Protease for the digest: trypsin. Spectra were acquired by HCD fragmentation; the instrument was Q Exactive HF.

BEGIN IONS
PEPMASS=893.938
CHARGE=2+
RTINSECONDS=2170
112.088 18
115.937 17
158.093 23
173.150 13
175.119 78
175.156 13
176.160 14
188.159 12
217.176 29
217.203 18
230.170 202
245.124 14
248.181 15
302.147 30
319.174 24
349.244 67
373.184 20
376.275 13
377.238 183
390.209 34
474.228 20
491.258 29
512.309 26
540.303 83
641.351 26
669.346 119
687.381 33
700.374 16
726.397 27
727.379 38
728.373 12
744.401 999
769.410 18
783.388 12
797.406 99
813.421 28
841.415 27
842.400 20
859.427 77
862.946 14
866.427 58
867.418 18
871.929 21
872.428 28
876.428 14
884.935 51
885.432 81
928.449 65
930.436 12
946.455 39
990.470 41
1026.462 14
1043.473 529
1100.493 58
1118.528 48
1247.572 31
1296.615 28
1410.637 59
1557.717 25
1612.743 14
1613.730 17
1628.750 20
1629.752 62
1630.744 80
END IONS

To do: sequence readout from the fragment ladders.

The precursor's neutral mass is 1785.861 Da, given m/z 893.938 and charge 2+.

y ladder as read from the C-terminus, with water plus a proton (19.018) as the base:
y1 175.119: +156.101 = R
y3 319.174: +144.055 = a gap that fits G + S (order open)
y4 390.209: +71.035 = A
y5 491.258: +101.049 = T
y7 687.381: +196.123 = a gap that fits P + V (order open)
y8 744.401: +57.020 = G
y9 859.427: +115.026 = perhaps D
y10 990.470: +131.043 = M
y11 1118.528: +128.058 = Q
y12 1247.572: +129.044 = E
y13 1410.637: +163.065 = Y
From the final y ion to the whole peptide (MH+): 376.23 = F with the terminal +229.16

b series read N-terminus first; origin at a proton (1.007):
b1 377.238: +376.231 = F with the terminal +229.16
b2 540.303: +163.065 = Y
b3 669.346: +129.043 = E
b4 797.406: +128.060 = Q
b5 928.449: +131.043 = M
b6 1043.473: +115.024 = perhaps D
b7 1100.493: +57.020 = G
b9 1296.615: +196.122 = a gap that fits P + V (order open)
b? 1612.743: +316.128 = a gap that fits C(+57.02) + R (order open)
Mass difference, last b ion to MH+ minus H2O: 156.12 = R

Combined: (tmt)-FYEQM(115.024 Da)G(196.122 Da)TA(144.055 Da)R. These steps give only the mass of each gap.

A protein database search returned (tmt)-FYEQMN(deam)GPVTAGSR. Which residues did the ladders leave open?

N(deam) accounts for the 115.024 gap (calc. 115.027).
PV accounts for the 196.122 gap (calc. 196.121).
GS accounts for the 144.055 gap (calc. 144.053).
Peptide mass: 1785.856 Da (calculated).

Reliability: 99%
Peak annotations:
y1	175.119
y3	319.174
y4	390.209
y5	491.258
y7	687.381
y8	744.401
y9	859.427
y10	990.470
y11	1118.528
y12	1247.572
y13	1410.637
b1	377.238
b2	540.303
b3	669.346
b4	797.406
b5	928.449
b6	1043.473
b7	1100.493
b9	1296.615
b13	1612.743
y1-NH3	158.093
y2-NH3	245.124
y3-NH3	302.147
y4-NH3	373.184
y5-NH3	474.228
y8-H2O	726.397
y8-NH3	727.379
y9-H2O	841.415
y9-NH3	842.400
a1	349.244
a2	512.309
a3	641.351
a4	769.410
precursor-H2O++	884.935
precursor-NH3++	885.432
immonium R-NH3	112.088
tag ion	230.170